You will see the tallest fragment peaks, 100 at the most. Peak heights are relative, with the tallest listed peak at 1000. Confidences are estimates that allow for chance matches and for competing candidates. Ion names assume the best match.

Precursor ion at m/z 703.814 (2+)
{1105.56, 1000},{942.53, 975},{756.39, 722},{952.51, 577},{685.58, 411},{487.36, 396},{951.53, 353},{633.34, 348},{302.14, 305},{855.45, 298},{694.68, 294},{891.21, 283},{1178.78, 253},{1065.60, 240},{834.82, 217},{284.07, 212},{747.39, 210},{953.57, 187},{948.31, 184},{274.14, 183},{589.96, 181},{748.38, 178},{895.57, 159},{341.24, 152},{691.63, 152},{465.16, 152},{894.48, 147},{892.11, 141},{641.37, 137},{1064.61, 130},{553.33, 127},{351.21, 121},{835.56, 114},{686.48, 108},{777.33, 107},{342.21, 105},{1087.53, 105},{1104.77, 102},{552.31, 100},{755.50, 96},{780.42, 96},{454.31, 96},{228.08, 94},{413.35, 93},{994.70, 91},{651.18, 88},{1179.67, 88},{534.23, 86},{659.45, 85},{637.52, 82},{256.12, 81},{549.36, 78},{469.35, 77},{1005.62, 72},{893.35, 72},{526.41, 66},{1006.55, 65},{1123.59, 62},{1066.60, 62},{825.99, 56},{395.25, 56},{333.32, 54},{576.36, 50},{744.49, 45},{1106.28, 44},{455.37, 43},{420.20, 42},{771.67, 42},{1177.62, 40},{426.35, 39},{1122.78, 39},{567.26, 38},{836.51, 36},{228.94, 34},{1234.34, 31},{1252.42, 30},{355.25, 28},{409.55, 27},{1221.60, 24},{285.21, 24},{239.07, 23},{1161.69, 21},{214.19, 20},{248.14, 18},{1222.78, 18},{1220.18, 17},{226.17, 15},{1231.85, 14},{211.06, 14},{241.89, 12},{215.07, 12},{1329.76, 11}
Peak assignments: 413.35: y3+ +EEK(+8), 526.41: y4+ +I, 641.37: y5+ +D, 756.39: y6+ +D, 855.45: y7+ +V, 942.53: y8+ +S, 1105.56: y9+ +Y, 553.33: y9++, 302.14: b2+ +DW, 465.16: b3+ +Y, 552.31: b4+ +S, 651.18: b5+ +V, 1123.59: b9+, 1252.42: b10+ +E, 395.25: y3-H2O+, 1087.53: y9-H2O+, 637.52: y10-H2O++, 534.23: b4-H2O+, 633.34: b5-H2O+, 274.14: a2+, 284.07: b2-H2O+ or y2+, 694.68: precursor-H2O++
Interpretation: DWYSVDDIEEK(+8), 0.99
Chemical formula: C56[13C]6H87N11[15N]2O24; Calculated monoisotopic mass: 1405.6129 Da; Share of listed intensity explained: 43%; Bond coverage: 9 of 10; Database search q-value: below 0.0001

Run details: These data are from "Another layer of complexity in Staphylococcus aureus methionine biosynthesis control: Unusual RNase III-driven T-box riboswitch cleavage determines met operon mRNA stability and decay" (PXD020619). Taxon: Staphylococcus aureus subsp. aureus str. Newman. The sample: strain: Newman; material: cells; medium: chemically defined medium without methionine; treatment: methionine addition after methionine deprivation; dose: 10 mM methionine. Protein digestion was performed with trypsin. Fragment tolerance: 0.5 m/z.